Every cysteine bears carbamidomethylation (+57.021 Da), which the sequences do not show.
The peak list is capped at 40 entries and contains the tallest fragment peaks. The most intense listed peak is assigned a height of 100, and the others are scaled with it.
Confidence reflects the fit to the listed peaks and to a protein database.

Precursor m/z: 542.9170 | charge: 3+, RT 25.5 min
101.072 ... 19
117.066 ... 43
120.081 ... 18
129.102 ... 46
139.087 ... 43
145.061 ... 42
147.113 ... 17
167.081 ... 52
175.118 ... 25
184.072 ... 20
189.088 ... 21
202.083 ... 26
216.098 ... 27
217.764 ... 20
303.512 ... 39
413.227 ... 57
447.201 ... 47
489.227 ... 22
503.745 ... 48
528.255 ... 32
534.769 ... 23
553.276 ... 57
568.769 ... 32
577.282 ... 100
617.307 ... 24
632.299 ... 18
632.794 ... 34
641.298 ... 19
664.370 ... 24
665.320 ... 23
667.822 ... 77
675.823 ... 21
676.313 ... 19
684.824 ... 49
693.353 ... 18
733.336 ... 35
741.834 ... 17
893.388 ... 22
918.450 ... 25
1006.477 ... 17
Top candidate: GSNSQFLNNHDHTR
Chance of being right: 99%
Intensity explained: 61%
Cleavages seen: 10 of 13
Source protein: Alpha-glucosidase (KB449_10505, A0ABT6TEX4)
Location: 305-318
Residues whose order the peaks leave open: G1-S2, H12-T13
Ions assigned: 101.072 imm(Q), 117.066 a2, 120.081 imm(F), 145.061 b2, 175.118 y1, 184.072 SN-H2O internal, 202.083 SN internal, 216.098 SQ internal, 413.227 y3, 447.201 y7++, 503.745 y8++, 528.255 y4, 568.769 y9-NH3++, 577.282 y9++, 632.299 y10-H2O++, 632.794 y10-NH3++, 641.298 y10++, 665.320 y5, 675.823 y11-H2O++, 676.313 y11-NH3++, 684.824 y11++, 733.336 y12-NH3++, 741.834 y12++, 893.388 y7, 1006.477 y8

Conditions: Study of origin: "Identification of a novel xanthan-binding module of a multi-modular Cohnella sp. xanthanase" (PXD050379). The sample was prepared from Cohnella sp. Experimental condition: strain: 56 VKM B-36720; genome: JAZDQE000000000; material: culture supernatant (secretome); extract: in-gel tryptic digest. The digestion used trypsin. Mass spectrometer: Q Exactive HF. Fragmentation method: HCD.